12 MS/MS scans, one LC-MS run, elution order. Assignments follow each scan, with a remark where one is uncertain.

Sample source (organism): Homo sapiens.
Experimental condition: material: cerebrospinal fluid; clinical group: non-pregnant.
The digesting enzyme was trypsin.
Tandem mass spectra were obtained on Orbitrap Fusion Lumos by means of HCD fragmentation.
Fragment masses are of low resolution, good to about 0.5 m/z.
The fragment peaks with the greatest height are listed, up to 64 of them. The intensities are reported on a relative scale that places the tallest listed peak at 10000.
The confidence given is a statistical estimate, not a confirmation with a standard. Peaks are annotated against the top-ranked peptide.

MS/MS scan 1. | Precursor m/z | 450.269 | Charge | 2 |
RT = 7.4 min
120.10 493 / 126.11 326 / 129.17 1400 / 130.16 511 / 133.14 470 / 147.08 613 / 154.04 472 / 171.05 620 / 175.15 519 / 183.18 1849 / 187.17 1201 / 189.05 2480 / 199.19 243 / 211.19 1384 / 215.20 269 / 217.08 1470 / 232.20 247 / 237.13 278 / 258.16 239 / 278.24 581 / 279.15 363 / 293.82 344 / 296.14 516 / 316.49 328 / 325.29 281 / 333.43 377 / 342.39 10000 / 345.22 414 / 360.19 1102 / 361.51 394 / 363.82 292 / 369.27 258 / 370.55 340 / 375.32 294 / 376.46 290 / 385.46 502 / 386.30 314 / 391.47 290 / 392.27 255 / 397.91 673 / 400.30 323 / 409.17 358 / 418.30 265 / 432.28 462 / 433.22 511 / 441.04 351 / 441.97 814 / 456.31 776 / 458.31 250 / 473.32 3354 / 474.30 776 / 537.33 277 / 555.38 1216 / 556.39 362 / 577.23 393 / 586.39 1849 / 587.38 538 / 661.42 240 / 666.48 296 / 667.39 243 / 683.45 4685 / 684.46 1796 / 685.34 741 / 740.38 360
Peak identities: none
Top hit: no reliable match
Neutral mass: 898.523 Da

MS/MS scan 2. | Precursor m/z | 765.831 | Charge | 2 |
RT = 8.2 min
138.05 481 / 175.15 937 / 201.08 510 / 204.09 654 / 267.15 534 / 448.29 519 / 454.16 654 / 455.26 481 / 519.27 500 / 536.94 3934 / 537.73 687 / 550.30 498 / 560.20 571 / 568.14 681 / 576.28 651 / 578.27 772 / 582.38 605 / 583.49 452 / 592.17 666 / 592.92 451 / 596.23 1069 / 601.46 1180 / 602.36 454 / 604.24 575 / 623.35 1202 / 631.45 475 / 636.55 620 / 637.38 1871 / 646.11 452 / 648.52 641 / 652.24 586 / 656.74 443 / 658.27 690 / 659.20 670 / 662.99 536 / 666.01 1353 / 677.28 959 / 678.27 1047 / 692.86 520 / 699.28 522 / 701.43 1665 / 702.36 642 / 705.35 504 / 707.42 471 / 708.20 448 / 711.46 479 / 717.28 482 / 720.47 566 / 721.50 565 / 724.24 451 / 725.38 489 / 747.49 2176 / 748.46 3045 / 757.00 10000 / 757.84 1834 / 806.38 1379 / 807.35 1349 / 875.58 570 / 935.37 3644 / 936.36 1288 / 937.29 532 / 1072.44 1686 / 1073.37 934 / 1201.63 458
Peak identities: {"175.15": "y1+", "201.08": "b2+", "448.29": "y3+", "536.94": "y8++", "568.14": "a5+", "576.28": "y4+", "578.27": "b5-H2O+", "596.23": "b5+", "601.46": "y9++", "666.01": "y10++", "677.28": "y5+", "701.43": "y11++", "725.38": "b6+", "757.00": "p-H2O++", "806.38": "y6+", "935.37": "y7+", "936.36": "y7+ isotope", "1072.44": "y8+", "1073.37": "y8+ isotope", "1201.63": "y9+"}
Top hit: EAEEHQ(deam)ETQC(cam)LR
Est. probability: 90%
Lower-ranked matches: EAEEHQETQ(deam)C(cam)LR, 5%
The peaks do not settle the modification site.
Backbone bonds with an ion: 10 of 11 | Organism: Homo sapiens | Neutral mass: 1529.647 Da

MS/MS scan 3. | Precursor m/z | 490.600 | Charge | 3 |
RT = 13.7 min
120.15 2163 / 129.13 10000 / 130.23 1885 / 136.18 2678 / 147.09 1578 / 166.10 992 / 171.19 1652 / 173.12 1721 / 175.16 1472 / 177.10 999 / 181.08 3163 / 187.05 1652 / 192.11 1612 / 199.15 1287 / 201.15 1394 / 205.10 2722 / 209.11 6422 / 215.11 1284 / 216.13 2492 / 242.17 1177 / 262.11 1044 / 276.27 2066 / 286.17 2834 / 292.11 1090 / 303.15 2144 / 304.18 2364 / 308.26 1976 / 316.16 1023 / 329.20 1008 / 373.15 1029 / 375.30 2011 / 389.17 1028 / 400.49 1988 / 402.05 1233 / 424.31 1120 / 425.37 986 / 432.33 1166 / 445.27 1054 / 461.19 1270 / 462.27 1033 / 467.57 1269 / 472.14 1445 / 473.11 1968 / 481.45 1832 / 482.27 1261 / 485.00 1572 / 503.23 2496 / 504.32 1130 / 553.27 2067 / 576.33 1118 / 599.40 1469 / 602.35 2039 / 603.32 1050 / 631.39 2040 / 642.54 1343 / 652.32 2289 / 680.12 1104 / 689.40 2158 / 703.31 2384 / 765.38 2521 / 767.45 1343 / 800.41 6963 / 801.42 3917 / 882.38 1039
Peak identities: {"120.15": "imm F", "175.16": "y1+", "181.08": "a2+", "209.11": "b2+", "286.17": "y2-NH3+", "303.15": "y2+", "432.33": "y3+", "503.23": "y4+", "504.32": "y4+ isotope", "602.35": "y5+", "603.32": "y5+ isotope", "631.39": "y11++", "652.32": "b6-H2O+", "703.31": "y6+", "767.45": "b7+", "800.41": "y7+", "801.42": "y7+ isotope"}
Top hit: AHVSFKPTVAQ(deam)QR
Est. probability: 70%
Lower-ranked matches: AHVSFKPTVAQQ(deam)R, 25%
The peaks do not settle the modification site.
Organism: Homo sapiens | Neutral mass: 1468.778 Da

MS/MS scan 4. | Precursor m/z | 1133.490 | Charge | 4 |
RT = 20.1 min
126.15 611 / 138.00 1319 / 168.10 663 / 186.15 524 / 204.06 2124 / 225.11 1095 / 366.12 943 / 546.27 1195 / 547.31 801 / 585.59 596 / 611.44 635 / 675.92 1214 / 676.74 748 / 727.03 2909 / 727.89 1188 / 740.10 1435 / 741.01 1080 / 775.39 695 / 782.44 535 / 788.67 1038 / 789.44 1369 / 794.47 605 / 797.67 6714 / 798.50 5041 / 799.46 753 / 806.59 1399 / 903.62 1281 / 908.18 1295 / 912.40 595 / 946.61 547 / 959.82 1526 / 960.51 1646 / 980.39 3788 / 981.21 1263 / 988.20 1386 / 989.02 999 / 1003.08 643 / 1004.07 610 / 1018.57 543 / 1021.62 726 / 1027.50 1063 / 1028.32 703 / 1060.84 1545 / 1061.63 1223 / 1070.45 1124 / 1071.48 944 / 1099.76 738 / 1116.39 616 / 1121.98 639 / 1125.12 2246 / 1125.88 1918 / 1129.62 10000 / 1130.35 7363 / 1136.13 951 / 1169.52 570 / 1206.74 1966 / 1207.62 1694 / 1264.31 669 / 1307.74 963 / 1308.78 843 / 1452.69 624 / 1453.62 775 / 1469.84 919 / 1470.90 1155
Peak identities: {"225.11": "b2+", "546.27": "y4+", "585.59": "y10++", "611.44": "b11++", "675.92": "b12++", "727.03": "y13++", "740.10": "b13++", "775.39": "y6+", "794.47": "b7+", "797.67": "b14++", "912.40": "y7+", "959.82": "b17++", "980.39": "y26+++", "1003.08": "b18++", "1018.57": "y27+++", "1027.50": "b27+++", "1060.84": "b19++", "1070.45": "y9+", "1071.48": "y9+ isotope", "1169.52": "y10+", "1206.74": "y21++", "1264.31": "y22++", "1307.74": "y23++", "1452.69": "y13+", "1469.84": "y26++"}
Top hit: HSQGLRDQGNQEQDPNISN(deam)GEEEEEKEPGEVGTHNDNQER
Est. probability: 50%
Lower-ranked matches: HSQGLRDQGNQEQ(deam)DPNISNGEEEEEKEPGEVGTHNDNQER, 15%; HSQGLRDQGNQEQDPN(deam)ISNGEEEEEKEPGEVGTHNDNQER, 10%; something else, 25%
The peaks do not settle the modification site.
Neutral mass: 4529.931 Da

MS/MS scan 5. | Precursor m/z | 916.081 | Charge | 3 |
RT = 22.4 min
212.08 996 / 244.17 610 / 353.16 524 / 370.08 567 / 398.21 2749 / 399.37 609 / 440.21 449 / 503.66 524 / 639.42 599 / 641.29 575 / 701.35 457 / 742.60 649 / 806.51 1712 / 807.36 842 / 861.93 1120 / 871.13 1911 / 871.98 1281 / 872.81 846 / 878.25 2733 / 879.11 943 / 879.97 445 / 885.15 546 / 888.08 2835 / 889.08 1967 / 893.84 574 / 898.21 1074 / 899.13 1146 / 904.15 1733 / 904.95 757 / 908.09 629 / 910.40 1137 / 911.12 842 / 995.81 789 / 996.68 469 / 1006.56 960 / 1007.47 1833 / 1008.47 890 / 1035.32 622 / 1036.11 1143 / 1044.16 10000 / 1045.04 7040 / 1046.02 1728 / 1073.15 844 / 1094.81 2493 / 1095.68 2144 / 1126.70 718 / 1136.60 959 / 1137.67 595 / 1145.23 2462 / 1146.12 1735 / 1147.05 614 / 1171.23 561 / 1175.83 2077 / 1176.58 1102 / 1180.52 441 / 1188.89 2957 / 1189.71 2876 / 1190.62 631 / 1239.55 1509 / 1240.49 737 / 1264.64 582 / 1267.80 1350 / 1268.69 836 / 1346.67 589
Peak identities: {"212.08": "b2+", "353.16": "b4-NH3+", "370.08": "b4+", "440.21": "b5-NH3+", "503.66": "y8++", "641.29": "b7-H2O+", "888.08": "y16++", "995.81": "y18++", "1006.56": "y8+", "1044.16": "y19++", "1094.81": "y20++", "1145.23": "y21++", "1188.89": "y22++", "1239.55": "y23++", "1267.80": "y24++"}
Top hit: NPGTSTTPSQPNSAGVQDTEMGPC(cam)RR picked at isotope +1
Est. probability: 70%
Lower-ranked matches: NPGTSTTPSQ(deam)PNSAGVQDTEMGPC(cam)RR, 5%; NPGTSTTPSQPNSAGVQ(deam)DTEMGPC(cam)RR, 5%; something else, 20%
Organism: Homo sapiens | Neutral mass: 2745.221 Da (M+1 peak)

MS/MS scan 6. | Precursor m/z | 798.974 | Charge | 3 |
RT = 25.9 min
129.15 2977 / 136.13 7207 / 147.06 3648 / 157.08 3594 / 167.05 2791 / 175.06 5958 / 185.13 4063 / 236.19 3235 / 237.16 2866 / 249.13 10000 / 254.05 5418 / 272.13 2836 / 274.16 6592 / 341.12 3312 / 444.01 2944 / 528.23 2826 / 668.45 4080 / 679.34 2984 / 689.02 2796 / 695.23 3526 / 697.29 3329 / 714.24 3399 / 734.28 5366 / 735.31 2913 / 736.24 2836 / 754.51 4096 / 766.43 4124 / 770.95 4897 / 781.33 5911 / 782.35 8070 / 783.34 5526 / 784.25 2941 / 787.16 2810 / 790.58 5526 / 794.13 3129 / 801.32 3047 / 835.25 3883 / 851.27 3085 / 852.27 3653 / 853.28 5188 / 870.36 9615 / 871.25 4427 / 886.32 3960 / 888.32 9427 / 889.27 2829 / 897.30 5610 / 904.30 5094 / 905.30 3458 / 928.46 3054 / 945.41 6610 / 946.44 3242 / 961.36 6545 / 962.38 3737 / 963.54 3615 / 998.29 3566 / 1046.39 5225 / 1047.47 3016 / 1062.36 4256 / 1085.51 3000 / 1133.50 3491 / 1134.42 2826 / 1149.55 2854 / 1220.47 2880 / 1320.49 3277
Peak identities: {"136.13": "imm Y", "157.08": "y1-H2O+", "175.06": "y1+", "679.34": "y5+", "689.02": "y12-H2O++", "714.24": "b6+", "754.51": "y13++", "782.35": "y6+", "801.32": "b7+", "888.32": "b8+", "889.27": "b8+ isotope", "945.41": "y7+", "946.44": "y7+ isotope", "1046.39": "y8+", "1047.47": "y8+ isotope", "1133.50": "y9+", "1134.42": "y9+ isotope", "1220.47": "y10+"}
Top hit: QHMDSDSSP(ox)SSSSTYCNQMMR
Est. probability: 80%
Lower-ranked matches: QHMDSDSSPSSSSTYCNQM(ox)MR, 10%; QHMDSDSSPSSSSTYCNQMM(ox)R, 5%
The peaks do not settle the modification site.
Organism: Homo sapiens | Neutral mass: 2393.900 Da

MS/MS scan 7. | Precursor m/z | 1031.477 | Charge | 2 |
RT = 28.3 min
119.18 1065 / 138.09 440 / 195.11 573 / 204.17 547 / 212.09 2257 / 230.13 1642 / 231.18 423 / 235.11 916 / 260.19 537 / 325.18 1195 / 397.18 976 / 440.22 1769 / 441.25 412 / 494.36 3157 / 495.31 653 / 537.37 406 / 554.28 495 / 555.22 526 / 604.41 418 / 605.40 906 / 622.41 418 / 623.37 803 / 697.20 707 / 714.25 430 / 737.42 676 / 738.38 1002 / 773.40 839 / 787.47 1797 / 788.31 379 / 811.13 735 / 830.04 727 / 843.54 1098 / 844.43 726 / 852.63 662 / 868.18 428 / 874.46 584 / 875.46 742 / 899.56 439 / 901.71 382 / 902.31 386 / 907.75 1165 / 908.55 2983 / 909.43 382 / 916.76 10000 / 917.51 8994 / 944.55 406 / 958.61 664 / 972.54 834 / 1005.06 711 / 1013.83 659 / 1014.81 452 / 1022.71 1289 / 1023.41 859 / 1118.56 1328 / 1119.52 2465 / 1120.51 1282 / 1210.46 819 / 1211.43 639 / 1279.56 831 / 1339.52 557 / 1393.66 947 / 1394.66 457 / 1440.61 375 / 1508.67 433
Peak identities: {"212.09": "b2-H2O+", "230.13": "b2+", "260.19": "y2+", "397.18": "y3+", "441.25": "b4+", "494.36": "y4+", "495.31": "y4+ isotope", "537.37": "b5-NH3+", "554.28": "b5+", "605.40": "y5-H2O+", "623.37": "y5+", "738.38": "y6+", "875.46": "y7+", "916.76": "y15++", "1022.71": "p-H2O++", "1023.41": "b9-NH3+", "1119.52": "y9+", "1120.51": "y9+ isotope", "1279.56": "y10+", "1393.66": "y11+", "1394.66": "y11+ isotope", "1508.67": "y12+"}
Top hit: TQPNLDNC(cam)PFHDQ(deam)PHLK
Est. probability: 40%
Lower-ranked matches: TQPNLDN(deam)C(cam)PFHDQPHLK, 25%; something else, 35%
The peaks do not settle the modification site.
Neutral mass: 2060.939 Da

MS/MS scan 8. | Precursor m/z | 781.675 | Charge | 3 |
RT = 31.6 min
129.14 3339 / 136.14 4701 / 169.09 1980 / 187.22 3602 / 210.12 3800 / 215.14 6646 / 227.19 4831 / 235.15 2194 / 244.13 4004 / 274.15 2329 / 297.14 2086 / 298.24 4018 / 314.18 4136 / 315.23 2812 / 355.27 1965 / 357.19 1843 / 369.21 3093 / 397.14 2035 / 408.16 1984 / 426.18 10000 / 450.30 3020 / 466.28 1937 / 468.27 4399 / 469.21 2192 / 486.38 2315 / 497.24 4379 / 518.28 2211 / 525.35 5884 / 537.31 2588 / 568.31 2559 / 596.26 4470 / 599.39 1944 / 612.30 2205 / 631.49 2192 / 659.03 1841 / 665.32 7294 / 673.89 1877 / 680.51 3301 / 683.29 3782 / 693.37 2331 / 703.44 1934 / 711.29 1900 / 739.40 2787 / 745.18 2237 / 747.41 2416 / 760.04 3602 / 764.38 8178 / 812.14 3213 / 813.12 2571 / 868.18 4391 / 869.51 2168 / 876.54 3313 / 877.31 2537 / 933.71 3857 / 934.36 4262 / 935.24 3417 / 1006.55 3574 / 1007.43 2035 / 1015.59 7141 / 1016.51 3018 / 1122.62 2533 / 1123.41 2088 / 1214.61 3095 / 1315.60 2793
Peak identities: {"129.14": "y1-H2O+", "136.14": "imm Y", "187.22": "a2+ or y3++", "215.14": "b2+", "244.13": "y2+", "314.18": "b3+", "355.27": "y3-H2O+", "693.37": "a6+", "739.40": "y6+", "812.14": "y14++", "868.18": "y7+", "876.54": "y15++", "934.36": "y16++", "1015.59": "y17++", "1122.62": "y19++", "1214.61": "y10+", "1315.60": "y11+"}
Top hit: VDVYDEGSYTC(cam)SVQ(deam)TQHEPK
Est. probability: 85%
Lower-ranked matches: VDVYDEGSYTC(cam)SVQTQ(deam)HEPK, 10%
The peaks do not settle the modification site.
Backbone bonds with an ion: 11 of 19 | Organism: Homo sapiens | Neutral mass: 2342.003 Da

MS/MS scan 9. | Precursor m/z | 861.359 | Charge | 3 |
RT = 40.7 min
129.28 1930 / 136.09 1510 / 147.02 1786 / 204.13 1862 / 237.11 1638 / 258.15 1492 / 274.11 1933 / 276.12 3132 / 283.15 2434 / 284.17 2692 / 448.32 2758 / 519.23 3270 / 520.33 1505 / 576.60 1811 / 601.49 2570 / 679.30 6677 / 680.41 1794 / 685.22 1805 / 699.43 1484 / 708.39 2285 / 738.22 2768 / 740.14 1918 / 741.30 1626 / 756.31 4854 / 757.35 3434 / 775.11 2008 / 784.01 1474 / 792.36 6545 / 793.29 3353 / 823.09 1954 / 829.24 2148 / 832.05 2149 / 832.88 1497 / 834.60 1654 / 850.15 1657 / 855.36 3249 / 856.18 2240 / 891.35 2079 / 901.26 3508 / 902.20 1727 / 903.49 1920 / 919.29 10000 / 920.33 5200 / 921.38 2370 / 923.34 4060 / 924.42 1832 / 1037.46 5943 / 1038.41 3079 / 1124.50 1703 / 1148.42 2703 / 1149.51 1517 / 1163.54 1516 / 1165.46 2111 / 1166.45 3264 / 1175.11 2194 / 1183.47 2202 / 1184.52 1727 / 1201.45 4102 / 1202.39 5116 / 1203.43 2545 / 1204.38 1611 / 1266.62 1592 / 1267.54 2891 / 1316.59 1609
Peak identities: {"136.09": "imm Y", "147.02": "y1+", "258.15": "y2-H2O+", "276.12": "y2+", "448.32": "y4+", "519.23": "y5+", "520.33": "y5+ isotope", "601.49": "b10++", "679.30": "y6+", "680.41": "y6+ isotope", "685.22": "b5+", "699.43": "b12-H2O++", "708.39": "b12++", "738.22": "b6-H2O+", "756.31": "b6+", "792.36": "y7+", "793.29": "y7+ isotope", "832.05": "y15++", "855.36": "p-H2O+++", "891.35": "a7+", "901.26": "b7-H2O+", "902.20": "b7-H2O+ isotope", "919.29": "b7+", "920.33": "b7+ isotope", "923.34": "y8+", "924.42": "y8+ isotope", "1037.46": "y9+", "1038.41": "y9+ isotope", "1148.42": "y10-H2O+", "1149.51": "y10-H2O+ isotope", "1166.45": "y10+", "1183.47": "b10-H2O+", "1184.52": "b10-H2O+ isotope", "1201.45": "b10+", "1267.54": "y11+"}
Top hit: EEC(cam)EHAYPGQITQ(deam)NMLC(cam)AGDEK picked at isotope +1
Est. probability: 80%
Lower-ranked matches: EEC(cam)EHAYPGQ(deam)ITQNMLC(cam)AGDEK picked at isotope +1, 10%
Organism: Homo sapiens | Neutral mass: 2581.055 Da (M+1 peak)

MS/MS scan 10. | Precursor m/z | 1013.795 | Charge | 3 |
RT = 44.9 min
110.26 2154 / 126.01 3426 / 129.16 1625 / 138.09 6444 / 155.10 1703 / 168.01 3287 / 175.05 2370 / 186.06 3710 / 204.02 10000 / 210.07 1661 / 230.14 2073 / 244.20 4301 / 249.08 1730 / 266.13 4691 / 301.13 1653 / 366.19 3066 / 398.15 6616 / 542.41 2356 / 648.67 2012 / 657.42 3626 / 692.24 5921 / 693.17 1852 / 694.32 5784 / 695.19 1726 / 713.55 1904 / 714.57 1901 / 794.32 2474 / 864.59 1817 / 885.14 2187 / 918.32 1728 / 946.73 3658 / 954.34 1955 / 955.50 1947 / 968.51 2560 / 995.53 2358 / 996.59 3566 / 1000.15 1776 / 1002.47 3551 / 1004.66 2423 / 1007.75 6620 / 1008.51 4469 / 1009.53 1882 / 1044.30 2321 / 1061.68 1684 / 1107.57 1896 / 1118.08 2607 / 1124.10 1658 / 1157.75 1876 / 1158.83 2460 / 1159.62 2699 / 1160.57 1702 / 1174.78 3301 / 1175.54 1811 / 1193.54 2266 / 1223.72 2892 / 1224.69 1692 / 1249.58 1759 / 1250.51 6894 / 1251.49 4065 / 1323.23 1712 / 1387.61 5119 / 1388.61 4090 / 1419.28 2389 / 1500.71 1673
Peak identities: none
Top hit: unassigned
Neutral mass: 3038.363 Da

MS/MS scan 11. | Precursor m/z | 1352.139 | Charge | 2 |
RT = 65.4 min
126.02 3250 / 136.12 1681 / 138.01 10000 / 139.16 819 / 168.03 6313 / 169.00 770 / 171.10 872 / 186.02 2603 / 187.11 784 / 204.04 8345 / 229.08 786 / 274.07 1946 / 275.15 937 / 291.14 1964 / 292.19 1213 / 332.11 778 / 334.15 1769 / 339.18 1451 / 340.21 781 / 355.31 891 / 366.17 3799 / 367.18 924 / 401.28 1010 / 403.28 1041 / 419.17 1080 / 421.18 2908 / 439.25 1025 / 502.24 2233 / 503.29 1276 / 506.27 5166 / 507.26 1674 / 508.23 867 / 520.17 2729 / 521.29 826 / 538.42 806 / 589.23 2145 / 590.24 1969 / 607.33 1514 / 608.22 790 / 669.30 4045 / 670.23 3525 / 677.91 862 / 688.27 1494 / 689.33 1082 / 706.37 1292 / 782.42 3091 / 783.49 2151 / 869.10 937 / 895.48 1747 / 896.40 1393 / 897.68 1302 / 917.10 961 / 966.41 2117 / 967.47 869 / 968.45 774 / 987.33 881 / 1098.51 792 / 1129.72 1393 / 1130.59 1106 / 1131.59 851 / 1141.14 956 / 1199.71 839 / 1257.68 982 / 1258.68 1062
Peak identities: {"136.12": "imm Y", "171.10": "b2-H2O+", "291.14": "y3+", "334.15": "b3-H2O+", "401.28": "y4-H2O+", "419.17": "y4+", "421.18": "b4-H2O+", "439.25": "b4+", "506.27": "y5+", "507.26": "y5+ isotope", "520.17": "b5-H2O+", "521.29": "b5-H2O+ isotope", "607.33": "b6-H2O+", "669.30": "y6+", "706.37": "b7-H2O+", "782.42": "y7+", "895.48": "y8+", "966.41": "y9+", "967.47": "y9+ isotope", "1129.72": "y10+", "1130.59": "y10+ isotope", "1257.68": "y11+"}
Top hit: STYSVSVVETDYDQYALLYSQGSK
Est. probability: 90%
Backbone bonds with an ion: 10 of 23 | Organism: Homo sapiens | Neutral mass: 2702.263 Da

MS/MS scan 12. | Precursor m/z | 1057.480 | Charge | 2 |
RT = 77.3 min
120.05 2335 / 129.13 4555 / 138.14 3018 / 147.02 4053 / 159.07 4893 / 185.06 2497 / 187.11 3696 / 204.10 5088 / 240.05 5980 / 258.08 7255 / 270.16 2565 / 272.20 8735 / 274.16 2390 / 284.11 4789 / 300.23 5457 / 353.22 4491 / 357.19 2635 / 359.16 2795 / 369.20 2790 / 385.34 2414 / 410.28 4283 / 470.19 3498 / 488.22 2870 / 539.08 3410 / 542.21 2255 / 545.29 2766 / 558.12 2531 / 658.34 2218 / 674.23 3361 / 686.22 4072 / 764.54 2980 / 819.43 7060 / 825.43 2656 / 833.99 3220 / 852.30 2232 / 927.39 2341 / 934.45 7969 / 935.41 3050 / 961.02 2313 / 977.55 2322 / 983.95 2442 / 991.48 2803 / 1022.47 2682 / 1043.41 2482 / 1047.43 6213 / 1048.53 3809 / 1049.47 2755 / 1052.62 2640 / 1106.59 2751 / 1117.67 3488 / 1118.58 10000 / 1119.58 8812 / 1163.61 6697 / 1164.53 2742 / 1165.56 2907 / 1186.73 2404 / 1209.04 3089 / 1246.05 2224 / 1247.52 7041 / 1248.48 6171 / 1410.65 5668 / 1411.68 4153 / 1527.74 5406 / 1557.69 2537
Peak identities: none
Top hit: none found
Neutral mass: 2112.945 Da